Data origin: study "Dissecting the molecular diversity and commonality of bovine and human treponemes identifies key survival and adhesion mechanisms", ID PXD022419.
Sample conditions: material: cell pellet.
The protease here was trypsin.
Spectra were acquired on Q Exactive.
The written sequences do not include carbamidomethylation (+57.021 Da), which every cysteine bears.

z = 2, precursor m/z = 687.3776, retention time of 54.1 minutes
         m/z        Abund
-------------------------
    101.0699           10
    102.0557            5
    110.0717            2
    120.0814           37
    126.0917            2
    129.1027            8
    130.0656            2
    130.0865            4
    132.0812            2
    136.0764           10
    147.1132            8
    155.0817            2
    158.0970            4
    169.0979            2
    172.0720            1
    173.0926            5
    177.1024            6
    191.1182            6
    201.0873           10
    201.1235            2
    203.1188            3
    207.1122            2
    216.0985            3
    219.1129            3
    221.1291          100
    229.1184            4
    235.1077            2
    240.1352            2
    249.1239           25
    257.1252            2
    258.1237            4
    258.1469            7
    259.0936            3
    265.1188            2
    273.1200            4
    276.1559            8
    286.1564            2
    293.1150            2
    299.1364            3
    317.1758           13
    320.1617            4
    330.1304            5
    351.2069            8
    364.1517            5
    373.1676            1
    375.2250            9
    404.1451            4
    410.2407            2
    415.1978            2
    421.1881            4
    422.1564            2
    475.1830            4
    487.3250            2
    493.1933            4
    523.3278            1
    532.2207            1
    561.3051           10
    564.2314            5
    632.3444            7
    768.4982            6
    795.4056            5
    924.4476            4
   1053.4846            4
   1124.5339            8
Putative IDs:
* TNGAFDPAIGAIVK [90%]
Chemical formula: C62H100N16O19
Precursor neutral mass: 1372.741 Da
Residues the ladder does not order: T1-N2, A4-D6, P7-I9, G10-V13
Fragment matches:
120.0814  imm(F)
129.1027  y1-H2O
130.0865  y1-NH3
147.1132  y1
216.0985  b2
273.1200  b3
487.3250  y5
768.4982  y8
Likely co-fragmented peptide: TFAEEYAWVEK [z=2] - b2 249.1239, y2 276.1559, b3 320.1617, y3 375.2250, y4 561.3051, y5 632.3444, y6 795.4056, y7 924.4476, y8 1053.4846, y9 1124.5339